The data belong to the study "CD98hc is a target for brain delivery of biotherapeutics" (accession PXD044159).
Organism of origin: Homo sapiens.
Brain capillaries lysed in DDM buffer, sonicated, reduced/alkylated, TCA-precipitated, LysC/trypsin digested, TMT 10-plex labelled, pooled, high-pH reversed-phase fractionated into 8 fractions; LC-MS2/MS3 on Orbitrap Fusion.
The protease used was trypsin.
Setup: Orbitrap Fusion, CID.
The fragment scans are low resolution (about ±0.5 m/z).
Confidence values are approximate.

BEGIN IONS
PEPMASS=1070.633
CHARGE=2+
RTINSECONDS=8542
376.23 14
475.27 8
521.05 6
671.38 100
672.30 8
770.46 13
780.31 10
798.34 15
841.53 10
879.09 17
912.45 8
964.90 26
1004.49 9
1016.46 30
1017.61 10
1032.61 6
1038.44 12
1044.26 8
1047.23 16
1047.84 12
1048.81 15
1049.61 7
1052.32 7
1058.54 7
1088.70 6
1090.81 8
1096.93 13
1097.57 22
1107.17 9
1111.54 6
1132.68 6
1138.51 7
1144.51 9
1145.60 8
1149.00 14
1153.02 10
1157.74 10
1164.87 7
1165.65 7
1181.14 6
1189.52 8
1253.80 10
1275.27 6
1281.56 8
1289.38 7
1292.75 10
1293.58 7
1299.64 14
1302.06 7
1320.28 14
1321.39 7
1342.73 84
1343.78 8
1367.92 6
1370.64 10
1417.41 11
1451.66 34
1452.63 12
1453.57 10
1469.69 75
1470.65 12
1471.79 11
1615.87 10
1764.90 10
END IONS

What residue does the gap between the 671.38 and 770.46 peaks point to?
That is a gap of 99.08, so it matches valine (V) (residue mass 99.07).

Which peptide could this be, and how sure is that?
1. VLQALGSEPIQYAVPVVK(tmt) | almost certain

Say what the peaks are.
| m/z | ion |
|---|---|
| 376.23 | y(1) |
| 475.27 | y(2) |
| 671.38 | y(4) |
| 672.30 | y(4) isotope |
| 770.46 | y(5) |
| 780.31 | b(8)-H2O |
| 798.34 | b(8) |
| 841.53 | y(6) |
| 1004.49 | y(7) |
| 1132.68 | y(8) |
| 1281.56 | b(12)-H2O |
| 1299.64 | b(12) |
| 1342.73 | y(10) |
| 1343.78 | y(10) isotope |
| 1370.64 | b(13) |
| 1451.66 | b(14)-H2O |
| 1452.63 | b(14)-H2O isotope |
| 1469.69 | b(14) |
| 1470.65 | b(14) isotope |
| 1471.79 | y(11) |
| 1615.87 | y(13) |
| 1764.90 | b(17) |